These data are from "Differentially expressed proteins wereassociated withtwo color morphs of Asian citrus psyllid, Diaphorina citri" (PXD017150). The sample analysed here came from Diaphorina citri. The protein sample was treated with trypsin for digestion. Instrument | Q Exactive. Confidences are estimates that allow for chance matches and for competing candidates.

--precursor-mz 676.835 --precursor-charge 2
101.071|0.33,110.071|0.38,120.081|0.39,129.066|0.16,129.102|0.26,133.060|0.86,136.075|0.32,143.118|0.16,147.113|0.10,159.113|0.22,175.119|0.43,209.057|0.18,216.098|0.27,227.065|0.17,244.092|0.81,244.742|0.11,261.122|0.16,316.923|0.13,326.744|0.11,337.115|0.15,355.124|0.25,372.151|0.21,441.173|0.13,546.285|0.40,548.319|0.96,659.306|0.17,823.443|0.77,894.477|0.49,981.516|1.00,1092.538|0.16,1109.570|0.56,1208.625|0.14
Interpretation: DQQSAFQPYLR
Chance of being right: 99%
PTMs: none; Bonds covered: 6 of 10; Residues whose order the peaks leave open: D1-Q2, F6-Q7, P8-L10
Peak assignments: {"y1": 175.119, "y4": 548.319, "y6": 823.443, "y7": 894.477, "y8": 981.516, "y9": 1109.570, "b2": 244.092, "b3": 372.151, "y9-NH3": 1092.538, "y9-H2O++": 546.285, "b2-NH3": 227.065, "b3-NH3": 355.124, "b4-H2O": 441.173, "a2": 216.098, "internal PY": 261.122, "immonium Q": 101.071, "immonium F": 120.081, "immonium Y": 136.075}